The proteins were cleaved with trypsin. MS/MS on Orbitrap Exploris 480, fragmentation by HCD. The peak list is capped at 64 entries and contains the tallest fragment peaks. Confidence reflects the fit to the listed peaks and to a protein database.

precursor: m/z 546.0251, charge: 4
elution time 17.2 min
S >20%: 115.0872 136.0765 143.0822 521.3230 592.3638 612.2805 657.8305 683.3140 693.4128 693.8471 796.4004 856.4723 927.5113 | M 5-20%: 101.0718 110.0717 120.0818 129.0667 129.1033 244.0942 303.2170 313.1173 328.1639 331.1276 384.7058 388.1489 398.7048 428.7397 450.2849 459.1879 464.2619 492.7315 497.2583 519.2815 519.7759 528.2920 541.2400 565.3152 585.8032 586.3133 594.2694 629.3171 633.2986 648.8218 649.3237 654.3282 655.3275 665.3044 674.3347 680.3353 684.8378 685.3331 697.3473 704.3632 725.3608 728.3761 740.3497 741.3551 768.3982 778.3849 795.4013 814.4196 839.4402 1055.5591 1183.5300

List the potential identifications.
1. AASSHTGAIAGSDQAYTAAFRK (very high)

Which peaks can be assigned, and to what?
303.2170: y2
450.2849: y3
521.3230: y4
592.3638: y5
693.4128: y6
856.4723: y7
428.7397: y7++
927.5113: y8
464.2619: y8++
1055.5591: y9
528.2920: y9++
585.8032: y10++
629.3171: y11++
657.8305: y12++
680.3353: y20+++
143.0822: b2
612.2805: b7
683.3140: b8
796.4004: b9
398.7048: b9++
129.1033: y1-H2O
839.4402: y7-NH3
519.2815: y9-H2O++
519.7759: y9-NH3++
648.8218: y12-H2O++
649.3237: y12-NH3++
684.8378: y13-NH3++
594.2694: b7-H2O
665.3044: b8-H2O
778.3849: b9-H2O
115.0872: a2
129.0667: int. GA
244.0942: int. DQ
313.1173: int. SDQ-H2O
331.1276: int. SDQ
388.1489: int. GSDQ
101.0718: imm. Q
110.0717: imm. H
120.0818: imm. F
136.0765: imm. Y
685.3331: y13-NH3++ M+1

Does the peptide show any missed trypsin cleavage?
The enzyme failed to cut after R21, giving a count of 1.

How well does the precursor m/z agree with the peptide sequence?
We calculate m/z 546.0225, so the error is +4.7 ppm.

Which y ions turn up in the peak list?
y2, y3, y4, y5, y6, y7, y8, y9, y10, y11, y12 and y20.

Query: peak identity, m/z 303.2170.
That's y2 at m/z 303.2170, in other words the last 2 residues (RK), charge 1+.